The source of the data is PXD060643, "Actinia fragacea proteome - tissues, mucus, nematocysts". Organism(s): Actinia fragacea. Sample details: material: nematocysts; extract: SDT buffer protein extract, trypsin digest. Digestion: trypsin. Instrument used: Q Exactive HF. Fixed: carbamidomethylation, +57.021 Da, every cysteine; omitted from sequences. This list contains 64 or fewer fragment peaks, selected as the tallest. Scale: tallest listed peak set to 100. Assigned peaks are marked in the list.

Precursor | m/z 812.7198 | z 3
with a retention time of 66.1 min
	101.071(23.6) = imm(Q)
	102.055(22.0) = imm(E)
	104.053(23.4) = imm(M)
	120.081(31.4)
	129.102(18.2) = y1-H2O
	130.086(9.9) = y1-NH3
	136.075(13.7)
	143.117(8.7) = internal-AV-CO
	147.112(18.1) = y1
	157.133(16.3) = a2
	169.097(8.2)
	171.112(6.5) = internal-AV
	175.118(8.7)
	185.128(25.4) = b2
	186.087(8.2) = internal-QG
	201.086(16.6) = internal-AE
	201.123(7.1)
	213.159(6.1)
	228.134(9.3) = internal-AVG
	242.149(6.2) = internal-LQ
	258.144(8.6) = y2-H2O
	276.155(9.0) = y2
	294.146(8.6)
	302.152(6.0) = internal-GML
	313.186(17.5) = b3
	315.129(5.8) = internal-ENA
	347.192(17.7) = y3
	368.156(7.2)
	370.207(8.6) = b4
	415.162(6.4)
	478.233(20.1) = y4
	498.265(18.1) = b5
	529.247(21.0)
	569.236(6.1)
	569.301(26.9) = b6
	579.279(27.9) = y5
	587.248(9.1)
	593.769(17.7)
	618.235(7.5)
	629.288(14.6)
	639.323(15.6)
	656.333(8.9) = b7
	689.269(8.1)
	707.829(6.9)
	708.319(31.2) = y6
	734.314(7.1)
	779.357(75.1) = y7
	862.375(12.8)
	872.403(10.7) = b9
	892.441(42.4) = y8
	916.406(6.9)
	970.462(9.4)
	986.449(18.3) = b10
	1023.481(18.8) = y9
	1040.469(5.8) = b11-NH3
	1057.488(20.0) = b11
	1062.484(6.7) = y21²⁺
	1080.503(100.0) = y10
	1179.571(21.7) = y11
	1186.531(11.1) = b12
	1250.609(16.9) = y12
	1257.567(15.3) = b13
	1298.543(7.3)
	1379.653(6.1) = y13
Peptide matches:
* ALQGQASSENAEAVGMLAETMAEK, 99%
PTMs: none; Elemental formula: C99H166N28O39S2; Theoretical neutral mass: 2435.1308 Da; Error: +2.8 ppm; Bonds covered: 21 of 23; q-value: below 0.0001